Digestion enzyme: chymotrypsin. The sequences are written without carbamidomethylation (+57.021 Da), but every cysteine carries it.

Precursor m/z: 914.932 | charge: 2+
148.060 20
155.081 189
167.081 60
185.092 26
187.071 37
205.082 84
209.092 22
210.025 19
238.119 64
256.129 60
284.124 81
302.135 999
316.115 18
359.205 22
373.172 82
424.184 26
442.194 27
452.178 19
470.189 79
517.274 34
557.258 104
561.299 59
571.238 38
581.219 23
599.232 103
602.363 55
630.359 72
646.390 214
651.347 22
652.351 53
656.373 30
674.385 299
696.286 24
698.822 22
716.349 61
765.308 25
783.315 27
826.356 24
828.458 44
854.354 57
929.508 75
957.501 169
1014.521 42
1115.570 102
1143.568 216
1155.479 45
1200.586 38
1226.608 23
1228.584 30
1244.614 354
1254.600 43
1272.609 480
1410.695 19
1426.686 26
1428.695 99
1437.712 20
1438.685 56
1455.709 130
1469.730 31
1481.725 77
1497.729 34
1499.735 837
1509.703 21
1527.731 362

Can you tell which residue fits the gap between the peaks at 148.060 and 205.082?
A difference of 57.022 is observed; it matches glycine (G), residue mass 57.021.

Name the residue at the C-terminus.
That is glutamate (E).

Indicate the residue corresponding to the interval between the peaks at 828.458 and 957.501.
Gap 129.043: glutamate (E), residue mass 129.043.

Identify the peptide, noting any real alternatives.
TTRTTLPGEGEEPSAPGE (almost certain)

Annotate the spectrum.
148.060 y1
155.081 int. PG
185.092 b2-H2O
187.071 y2-H2O
205.082 y2
238.119 int. PSA-H2O
256.129 int. PSA
284.124 y3-H2O
302.135 y3
316.115 int. EGE
359.205 b3
373.172 y4
442.194 y5-H2O
470.189 int. PGEGE
557.258 y6
561.299 b5
599.232 int. PGEGEE
646.390 a6
656.373 b6-H2O
674.385 b6
828.458 b8
854.354 y9-H2O
929.508 a9
957.501 b9
1014.521 b10
1115.570 a11
1143.568 b11
1155.479 y12
1244.614 a12
1254.600 b12-H2O
1272.609 b12
1438.685 b14-H2O
1499.735 a15
1527.731 b15

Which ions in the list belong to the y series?
y1, y2, y3, y4, y6 and y12.

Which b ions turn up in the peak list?
b3, b5, b6, b8, b9, b10, b11, b12 and b15.

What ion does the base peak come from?
What appears at m/z 302.135 is y3, namely the last 3 residues (PGE), charge 1+.

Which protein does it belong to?
AO66 ankyrin (unc-44, G5ECZ1), residues 1850 to 1867.